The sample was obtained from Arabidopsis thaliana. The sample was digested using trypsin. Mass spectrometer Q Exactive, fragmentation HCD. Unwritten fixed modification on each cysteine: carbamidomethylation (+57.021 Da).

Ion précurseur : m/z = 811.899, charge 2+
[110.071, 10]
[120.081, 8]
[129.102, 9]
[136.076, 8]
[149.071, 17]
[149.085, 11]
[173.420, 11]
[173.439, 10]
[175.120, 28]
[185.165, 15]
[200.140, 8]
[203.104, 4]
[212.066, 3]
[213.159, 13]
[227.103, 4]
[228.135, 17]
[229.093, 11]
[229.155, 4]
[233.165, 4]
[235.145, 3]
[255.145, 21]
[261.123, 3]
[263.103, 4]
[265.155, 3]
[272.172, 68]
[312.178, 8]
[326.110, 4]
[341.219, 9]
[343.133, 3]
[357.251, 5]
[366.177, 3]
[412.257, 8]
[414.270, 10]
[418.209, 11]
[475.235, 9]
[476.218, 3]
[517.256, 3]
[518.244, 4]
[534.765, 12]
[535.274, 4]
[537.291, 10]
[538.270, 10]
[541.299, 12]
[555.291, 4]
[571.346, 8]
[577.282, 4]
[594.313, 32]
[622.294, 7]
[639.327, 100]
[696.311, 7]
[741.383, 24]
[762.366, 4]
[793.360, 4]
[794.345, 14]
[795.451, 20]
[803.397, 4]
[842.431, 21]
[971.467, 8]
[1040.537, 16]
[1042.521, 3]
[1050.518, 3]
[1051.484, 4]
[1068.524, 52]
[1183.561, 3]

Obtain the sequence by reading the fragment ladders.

The precursor sits at m/z 811.899 with charge 2+, so the neutral mass is 1621.783 Da.

y series, reading in from the C-terminus, initial value water plus a proton (19.018):
y1 175.120: +156.102 = R
y2 312.178: +137.058 = H
y4 537.291: +225.113 = a gap that could be P + Q
y5 594.313: +57.022 = G
y6 741.383: +147.070 = F
y7 842.431: +101.048 = T
y8 971.467: +129.036 = E
y9 1068.524: +97.057 = P
Final y -> MH+: 554.27 = an open gap

b series | from N-terminus | start H+ (1.007):
b2 213.159: +212.152 = a gap that could be L/I + V
b 555.291: +342.132 = an open gap
b 1183.561: +628.270 = an open gap
From the last b ion to the whole peptide (MH+ - H2O): 421.22 = an open gap

Between the cleavages of b 1183.561 and y 537.291, by the precursor mass: 97.05 = P
Between the cleavages of b 1183.561 and y 312.178, by the precursor mass: 128.06 = Q

The steps fix <212.152><342.132>PETFGPQHR, where a mass stands for residues that they leave open.

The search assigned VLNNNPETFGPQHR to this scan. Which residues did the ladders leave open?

- VL: calculated 212.152, observed 212.152
- NNN: calculated 342.129, observed 342.132
Peptide mass: 1621.796 Da (calculated).

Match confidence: 90%
Ion assignments: 110.07 imm H; 120.08 imm F; 175.12 y1; 185.17 a2; 213.16 b2; 312.18 y2; 534.77 y9++; 537.29 y4; 538.27 b5-NH3; 555.29 b5; 577.28 y5-NH3; 594.31 y5; 741.38 y6; 762.37 y13++; 803.40 prec-NH3++; 842.43 y7; 971.47 y8; 1050.52 y9-H2O; 1051.48 y9-NH3; 1068.52 y9; 1183.56 b11